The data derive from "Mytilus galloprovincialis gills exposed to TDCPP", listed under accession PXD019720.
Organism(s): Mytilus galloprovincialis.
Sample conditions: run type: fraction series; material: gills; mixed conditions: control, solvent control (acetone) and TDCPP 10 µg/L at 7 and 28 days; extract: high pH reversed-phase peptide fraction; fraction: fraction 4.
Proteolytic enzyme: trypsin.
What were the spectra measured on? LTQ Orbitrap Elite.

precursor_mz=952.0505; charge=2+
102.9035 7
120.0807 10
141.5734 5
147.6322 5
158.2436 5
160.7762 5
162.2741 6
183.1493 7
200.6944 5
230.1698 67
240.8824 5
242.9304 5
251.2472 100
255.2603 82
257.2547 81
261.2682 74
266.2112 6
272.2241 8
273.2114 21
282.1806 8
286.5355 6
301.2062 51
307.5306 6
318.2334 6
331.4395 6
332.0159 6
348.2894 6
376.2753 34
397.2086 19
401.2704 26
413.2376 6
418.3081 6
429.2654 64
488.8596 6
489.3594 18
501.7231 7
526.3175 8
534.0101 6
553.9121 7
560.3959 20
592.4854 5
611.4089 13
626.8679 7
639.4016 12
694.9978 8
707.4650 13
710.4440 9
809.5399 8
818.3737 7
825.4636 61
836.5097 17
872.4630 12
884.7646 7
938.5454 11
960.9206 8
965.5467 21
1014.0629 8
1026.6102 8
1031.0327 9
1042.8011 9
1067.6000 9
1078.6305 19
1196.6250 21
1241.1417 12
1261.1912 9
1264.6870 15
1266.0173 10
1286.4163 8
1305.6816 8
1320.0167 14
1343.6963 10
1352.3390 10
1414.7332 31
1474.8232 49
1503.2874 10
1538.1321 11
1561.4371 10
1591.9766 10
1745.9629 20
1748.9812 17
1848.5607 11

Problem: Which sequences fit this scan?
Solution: (tmt)-AQPLADIEEFALK(tmt)
Confidence: 0.99

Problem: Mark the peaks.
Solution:
immonium F	120.08
intact tag	230.17
a_1	273.21
int PLA	282.18
b_1	301.21
y_1	376.28
int PLAD	397.21
a_2	401.27
int LADI	413.24
b_2	429.27
y_2	489.36
b_3	526.32
y_3	560.40
a_4	611.41
b_4	639.40
y_4	707.47
b_5	710.44
b_6	825.46
y_5	836.51
b_7	938.55
y_6	965.55
b_8	1067.60
y_7	1078.63
b_9	1196.63
y_9	1264.69
b_10	1343.70
b_11	1414.73
y_11	1474.82

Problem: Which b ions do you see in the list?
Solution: b1, b2, b3, b4, b5, b6, b7, b8, b9, b10 and b11.

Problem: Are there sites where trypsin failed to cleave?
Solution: Missed sites: 0.

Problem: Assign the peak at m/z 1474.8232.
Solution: The annotation at m/z 1474.8232 is y_11, which stands for the last 11 residues (PLADIEEFALK), charge 1+.

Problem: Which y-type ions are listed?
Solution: y1, y2, y3, y4, y5, y6, y7, y9 and y11.